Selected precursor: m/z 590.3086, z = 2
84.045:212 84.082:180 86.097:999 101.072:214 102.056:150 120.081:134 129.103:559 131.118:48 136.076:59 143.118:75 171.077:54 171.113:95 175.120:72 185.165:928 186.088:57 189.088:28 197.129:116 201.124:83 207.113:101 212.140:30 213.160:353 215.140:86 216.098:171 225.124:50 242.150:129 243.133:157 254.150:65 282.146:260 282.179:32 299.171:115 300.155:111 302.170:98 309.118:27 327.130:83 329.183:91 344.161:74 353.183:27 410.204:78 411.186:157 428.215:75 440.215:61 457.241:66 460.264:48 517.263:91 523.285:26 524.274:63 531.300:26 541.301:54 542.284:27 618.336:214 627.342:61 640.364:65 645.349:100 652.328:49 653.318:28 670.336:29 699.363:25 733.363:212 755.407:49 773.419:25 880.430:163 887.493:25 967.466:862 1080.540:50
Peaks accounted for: L/I immonium (86.10), a2 (185.17), y8 (967.47), b2 (213.16), y5 (618.34), y6 (733.36), y7 (880.43), F immonium (120.08), int(AV) (171.11), int(LS) (201.12), int(AV-CO) (143.12), y1 (175.12), y9 (1080.54), y3 (460.26), b3-H2O (282.18), y4 (531.30)
Top candidate: VLSFDSAVWR (0.99)
Molecular formula: C55H82N14O15 | Explained intensity: 49% | Cleavages seen: 8 of 9 | Source protein: Protein transport protein SEC13 (BJF96_g3042, A0A2J8EPU7) | Position in protein: 255-264 | Observed mass: 1178.603 Da

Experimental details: The sample analysed here came from Verticillium dahliae JR2. Recorded for this sample: strain: JR2; material: mycelium; medium: potato dextrose medium; time: 72 h growth; extract: GFP-Trap affinity pull-down. The peptides come from proteins digested with trypsin. MS/MS acquired on Q Exactive HF. Peaks come from MaxQuant's processed lists, in which most multiply charged fragments are given as 1+.